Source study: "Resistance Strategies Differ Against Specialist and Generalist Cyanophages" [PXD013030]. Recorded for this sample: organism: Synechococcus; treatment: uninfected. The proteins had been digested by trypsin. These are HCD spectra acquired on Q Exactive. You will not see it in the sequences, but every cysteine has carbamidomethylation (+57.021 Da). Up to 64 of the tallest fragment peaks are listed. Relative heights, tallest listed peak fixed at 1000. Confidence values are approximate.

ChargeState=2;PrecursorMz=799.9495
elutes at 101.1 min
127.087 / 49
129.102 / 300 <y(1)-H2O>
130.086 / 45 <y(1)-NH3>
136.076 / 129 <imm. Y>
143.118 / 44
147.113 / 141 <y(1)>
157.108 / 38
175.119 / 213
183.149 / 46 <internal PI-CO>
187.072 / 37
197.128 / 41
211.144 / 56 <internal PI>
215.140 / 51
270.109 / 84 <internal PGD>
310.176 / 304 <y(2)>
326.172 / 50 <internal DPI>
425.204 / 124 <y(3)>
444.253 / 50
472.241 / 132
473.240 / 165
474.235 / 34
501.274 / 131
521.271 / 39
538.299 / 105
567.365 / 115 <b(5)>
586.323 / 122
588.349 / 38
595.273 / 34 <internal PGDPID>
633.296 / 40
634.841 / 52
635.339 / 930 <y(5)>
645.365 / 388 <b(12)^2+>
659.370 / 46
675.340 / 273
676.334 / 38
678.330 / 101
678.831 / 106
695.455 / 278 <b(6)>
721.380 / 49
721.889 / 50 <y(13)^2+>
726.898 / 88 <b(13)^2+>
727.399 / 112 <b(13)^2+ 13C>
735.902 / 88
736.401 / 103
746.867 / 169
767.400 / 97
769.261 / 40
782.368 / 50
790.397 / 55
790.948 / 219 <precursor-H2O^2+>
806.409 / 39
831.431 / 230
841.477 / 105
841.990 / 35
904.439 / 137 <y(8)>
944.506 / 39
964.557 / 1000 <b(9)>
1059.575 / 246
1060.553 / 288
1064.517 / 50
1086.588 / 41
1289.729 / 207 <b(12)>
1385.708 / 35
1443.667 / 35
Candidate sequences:
#1 RLSPIKPGDPIDYK (near certain)
Error: +1.0 ppm
Matched intensity: 56%
Backbone bonds with an ion: 7 of 13
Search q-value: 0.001
Order taken from the database: L2-I5, P7-D9, P10-I11